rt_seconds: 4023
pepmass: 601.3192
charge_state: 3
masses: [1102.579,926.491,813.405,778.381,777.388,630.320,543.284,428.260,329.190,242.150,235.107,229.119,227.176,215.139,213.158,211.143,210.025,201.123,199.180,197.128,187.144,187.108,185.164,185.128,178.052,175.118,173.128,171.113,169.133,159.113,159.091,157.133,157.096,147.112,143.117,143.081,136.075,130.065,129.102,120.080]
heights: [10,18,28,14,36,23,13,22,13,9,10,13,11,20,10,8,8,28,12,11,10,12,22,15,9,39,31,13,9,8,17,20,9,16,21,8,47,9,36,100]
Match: KANDVVADLVFSDVPGR
Match probability: 99%
Mods: none; Formula: C79H128N22O26; Theoretical neutral mass: 1800.9370 Da; Precursor mass error: -0.7 ppm; Explained intensity: 38%; Observed mass: 1800.936 Da
Peak annotations: 120.080 imm F; 175.118 y1; 777.388 y7; 813.405 b8; 630.320 y6; 428.260 y4; 926.491 b9; 543.284 y5; 329.190 y3

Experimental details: Sample details: material: tomb wall material. Proteins were subjected to digestion with trypsin. For these measurements the instrument was Orbitrap Exploris 480.